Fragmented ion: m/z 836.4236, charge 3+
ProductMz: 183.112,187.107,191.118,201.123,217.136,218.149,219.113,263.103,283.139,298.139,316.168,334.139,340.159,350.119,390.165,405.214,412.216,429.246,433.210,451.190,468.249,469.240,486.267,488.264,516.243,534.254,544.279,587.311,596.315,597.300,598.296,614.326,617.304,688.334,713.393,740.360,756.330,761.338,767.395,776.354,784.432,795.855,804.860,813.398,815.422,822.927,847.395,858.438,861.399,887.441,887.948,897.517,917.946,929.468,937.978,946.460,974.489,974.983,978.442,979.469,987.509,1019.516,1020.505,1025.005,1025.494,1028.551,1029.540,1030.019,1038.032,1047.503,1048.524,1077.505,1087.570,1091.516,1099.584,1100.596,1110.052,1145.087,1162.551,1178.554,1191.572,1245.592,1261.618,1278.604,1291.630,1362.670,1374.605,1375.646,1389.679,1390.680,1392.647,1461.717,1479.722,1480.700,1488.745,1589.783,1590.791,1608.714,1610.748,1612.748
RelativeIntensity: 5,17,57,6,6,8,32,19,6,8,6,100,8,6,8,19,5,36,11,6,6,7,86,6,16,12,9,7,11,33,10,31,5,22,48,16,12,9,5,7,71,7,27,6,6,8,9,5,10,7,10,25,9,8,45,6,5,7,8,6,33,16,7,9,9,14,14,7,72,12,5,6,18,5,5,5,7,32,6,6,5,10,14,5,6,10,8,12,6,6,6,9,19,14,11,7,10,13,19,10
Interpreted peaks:
191.118,a2
201.123,y2-NH3
218.149,y2
219.113,b2
263.103,int FD
283.139,int QGP
316.168,int AMI
334.139,b3
340.159,int GPNA
390.165,int P[Oxidation]EF
405.214,a4
412.216,y4-NH3
429.246,y4
433.210,b4
469.240,y5-NH3
486.267,y5
516.243,b5-H2O
534.254,b5
597.300,y6-NH3
614.326,y6
713.393,y7
740.360,b13++
767.395,y8-NH3
784.432,y8
822.927,y15++
887.441,y16++
887.948,y16++ M+1
897.517,y9
929.468,y17-NH3++
937.978,y17++
987.509,y18++
1019.516,b9
1028.551,y10
1038.032,y19++
1087.570,y20++
1099.584,y11
1100.596,y11 M+1
1145.087,y21++
1261.618,b11
1390.680,b12-H2O
1461.717,b13-H2O
1479.722,b13
1488.745,y14
1610.748,b14
Best candidate: AFDVTVTERP[Oxidation]EFAMIAVQGPNAK
Conf.: almost certain, 99%
Other possibilities: n/a
Modified residues: oxidation on P10; Molecular formula: C111H175N29O35S; Precursor error: -1.5 ppm

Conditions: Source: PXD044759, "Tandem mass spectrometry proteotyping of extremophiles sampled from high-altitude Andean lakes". Conditions of this sample: organism: unclassified Chromatiaceae bacterium; strain: isolate SS13; material: cells. The digesting enzyme was trypsin. Which instrument? Q Exactive HF.